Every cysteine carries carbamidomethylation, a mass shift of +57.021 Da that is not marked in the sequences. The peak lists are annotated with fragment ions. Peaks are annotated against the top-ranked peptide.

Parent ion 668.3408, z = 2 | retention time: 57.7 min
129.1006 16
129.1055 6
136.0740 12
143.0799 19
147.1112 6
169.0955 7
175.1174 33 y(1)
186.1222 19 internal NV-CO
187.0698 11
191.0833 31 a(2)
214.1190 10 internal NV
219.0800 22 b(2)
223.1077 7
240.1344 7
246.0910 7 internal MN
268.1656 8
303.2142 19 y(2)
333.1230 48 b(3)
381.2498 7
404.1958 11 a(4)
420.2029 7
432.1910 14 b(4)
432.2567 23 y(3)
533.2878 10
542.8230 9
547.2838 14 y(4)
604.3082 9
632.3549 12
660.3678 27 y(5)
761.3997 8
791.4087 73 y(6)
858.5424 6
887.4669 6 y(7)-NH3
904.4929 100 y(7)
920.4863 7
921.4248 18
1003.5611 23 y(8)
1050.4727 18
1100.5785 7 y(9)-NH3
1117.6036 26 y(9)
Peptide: SMNVLMLDEKR - confident
Calculated mass: 1334.6686 Da
Precursor error: -1.2 ppm
Matched intensity: 71%
Cleavages seen: 9 of 10
From protein: Glycine amidinotransferase, mitochondrial (GATM, P50440)
Position in protein: 359-369
Species: Homo sapiens
Precursor neutral mass: 1334.667 Da
Residues whose order the peaks leave open: S1-M2

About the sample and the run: The material is from Homo sapiens. Sample conditions: clinical group: histologically normal; time: fetal; material: liver; extract: basic reversed-phase peptide fractionation; method: basic reversed-phase fractionation, LTQ Orbitrap Elite; fraction: 16. Dissociation method: HCD.